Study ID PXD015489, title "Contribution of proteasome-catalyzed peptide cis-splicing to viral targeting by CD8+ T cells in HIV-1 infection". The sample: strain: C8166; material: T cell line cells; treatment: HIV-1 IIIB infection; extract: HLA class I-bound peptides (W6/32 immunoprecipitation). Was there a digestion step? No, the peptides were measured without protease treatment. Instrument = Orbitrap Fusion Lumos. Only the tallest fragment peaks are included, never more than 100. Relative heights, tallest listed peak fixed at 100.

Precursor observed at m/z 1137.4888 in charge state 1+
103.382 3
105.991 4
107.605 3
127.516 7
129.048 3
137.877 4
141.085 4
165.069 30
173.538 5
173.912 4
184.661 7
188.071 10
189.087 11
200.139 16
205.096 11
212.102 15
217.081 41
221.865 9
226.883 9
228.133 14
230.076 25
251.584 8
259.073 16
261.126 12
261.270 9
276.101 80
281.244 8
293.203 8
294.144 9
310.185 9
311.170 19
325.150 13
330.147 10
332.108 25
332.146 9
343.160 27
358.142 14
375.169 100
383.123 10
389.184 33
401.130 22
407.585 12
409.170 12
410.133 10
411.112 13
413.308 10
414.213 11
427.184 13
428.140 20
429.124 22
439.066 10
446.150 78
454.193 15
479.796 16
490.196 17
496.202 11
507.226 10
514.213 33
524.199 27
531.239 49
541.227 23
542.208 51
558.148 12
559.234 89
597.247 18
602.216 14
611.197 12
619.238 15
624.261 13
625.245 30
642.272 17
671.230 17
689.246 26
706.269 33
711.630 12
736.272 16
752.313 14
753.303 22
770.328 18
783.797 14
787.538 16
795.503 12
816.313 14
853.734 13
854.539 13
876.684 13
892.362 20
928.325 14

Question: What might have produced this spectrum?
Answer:
* SEDNIM[+15.9949]QVW (prob. 99%)

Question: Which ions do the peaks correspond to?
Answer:
| m/z | ion |
|---|---|
| 205.10 | y1 +W |
| 217.08 | b2 +SE |
| 332.11 | b3 +D |
| 446.15 | b4 +N |
| 559.23 | b5 +I |
| 706.27 | b6 +M[+15.9949] |
| 414.21 | y3-H2O |
| 428.14 | b4-H2O |
| 429.12 | b4-NH3 |
| 541.23 | b5-H2O |
| 542.21 | b5-NH3 |
| 642.27 | b6-CH4SO |
| 689.25 | b6-NH3 |
| 770.33 | b7-CH4SO |
| 816.31 | b7-H2O |
| 189.09 | a2 |
| 531.24 | a5 |
| 343.16 | internal-DNI |
| 375.17 | internal-NIM[+15.9949] |
| 389.18 | internal-IM[+15.9949]Q |
| 490.20 | internal-DNIM[+15.9949] |

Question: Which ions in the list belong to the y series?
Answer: y1.

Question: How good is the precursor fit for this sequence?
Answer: The m/z should be 1137.4881 in theory, so the error is +0.6 ppm.